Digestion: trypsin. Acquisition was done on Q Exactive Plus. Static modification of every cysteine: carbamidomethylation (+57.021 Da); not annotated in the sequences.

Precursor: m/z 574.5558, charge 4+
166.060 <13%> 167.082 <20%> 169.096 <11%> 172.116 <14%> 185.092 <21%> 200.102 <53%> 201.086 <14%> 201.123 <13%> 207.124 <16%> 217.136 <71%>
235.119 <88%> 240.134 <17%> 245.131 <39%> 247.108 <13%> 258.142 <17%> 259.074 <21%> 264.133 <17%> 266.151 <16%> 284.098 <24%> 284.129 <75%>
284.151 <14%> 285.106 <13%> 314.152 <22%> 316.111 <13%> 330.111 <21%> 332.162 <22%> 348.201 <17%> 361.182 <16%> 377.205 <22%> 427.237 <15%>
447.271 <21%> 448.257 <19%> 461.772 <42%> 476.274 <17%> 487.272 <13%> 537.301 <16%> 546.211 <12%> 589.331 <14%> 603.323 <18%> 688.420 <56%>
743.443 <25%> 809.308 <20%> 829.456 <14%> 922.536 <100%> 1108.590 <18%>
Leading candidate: MLSLPSVAQYPADPHLVVTEK
Posterior probability: 90%
PTMs: none
Calculated monoisotopic mass: 2294.1981 Da
Precursor mass error: -1.7 ppm
Intensity explained: 43%
Bonds covered: 8 of 20
Order not shown by the fragments: M1-L2, L4-Y10, A12-D13, P14-H15, L16-V17, T19-K21
Peak annotations:
217.14: a2+
245.13: b2+
258.14: y2-H2O+
314.15: b3-H2O+
332.16: b3+
348.20: PHL internal
377.21: y3+
427.24: b4-H2O+
447.27: PHLV internal
461.77: y8++
476.27: y4+
603.32: y11++
688.42: y6+
922.54: y8+
1108.59: y10+